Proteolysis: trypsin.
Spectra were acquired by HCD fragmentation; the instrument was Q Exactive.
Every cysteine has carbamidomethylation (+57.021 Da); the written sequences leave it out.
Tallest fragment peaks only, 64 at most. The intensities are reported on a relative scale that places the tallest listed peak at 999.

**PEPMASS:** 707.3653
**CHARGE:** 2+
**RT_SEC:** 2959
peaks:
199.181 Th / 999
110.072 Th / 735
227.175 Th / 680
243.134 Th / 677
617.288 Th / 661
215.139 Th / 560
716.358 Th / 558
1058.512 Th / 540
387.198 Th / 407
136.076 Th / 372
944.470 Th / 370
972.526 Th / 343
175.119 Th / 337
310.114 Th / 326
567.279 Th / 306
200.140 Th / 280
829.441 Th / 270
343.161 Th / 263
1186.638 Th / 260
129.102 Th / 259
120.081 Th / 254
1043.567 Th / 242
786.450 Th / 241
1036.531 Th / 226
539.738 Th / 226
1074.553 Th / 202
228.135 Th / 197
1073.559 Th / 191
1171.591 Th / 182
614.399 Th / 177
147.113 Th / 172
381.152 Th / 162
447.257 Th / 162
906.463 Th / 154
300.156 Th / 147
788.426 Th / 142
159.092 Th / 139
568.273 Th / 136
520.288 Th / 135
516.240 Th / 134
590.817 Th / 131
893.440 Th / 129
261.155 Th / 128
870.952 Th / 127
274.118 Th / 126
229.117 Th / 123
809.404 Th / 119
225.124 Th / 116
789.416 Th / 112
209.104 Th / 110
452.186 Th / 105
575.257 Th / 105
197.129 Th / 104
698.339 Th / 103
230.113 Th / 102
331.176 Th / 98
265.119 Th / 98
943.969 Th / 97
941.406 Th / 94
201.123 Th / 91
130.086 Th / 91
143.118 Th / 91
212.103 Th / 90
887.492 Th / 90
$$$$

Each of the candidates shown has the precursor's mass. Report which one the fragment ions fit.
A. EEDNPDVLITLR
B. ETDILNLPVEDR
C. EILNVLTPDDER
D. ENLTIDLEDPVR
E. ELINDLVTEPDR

ELINDLVTEPDR, choice E. Match counts for b and y ions: 1 for A, 1 for B, 5 for C, 1 for D and 10 for E.

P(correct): 0.99
Labelled peaks:
- 175.119: y(1)
- 215.139: a(2)
- 225.124: b(2)-H2O
- 243.134: b(2)
- 343.161: IND internal
- 387.198: y(3)
- 516.240: y(4)
- 567.279: b(5)-H2O
- 617.288: y(5)
- 698.339: y(6)-H2O
- 716.358: y(6)
- 829.441: y(7)
- 944.470: y(8)
- 1058.512: y(9)
- 1171.591: y(10)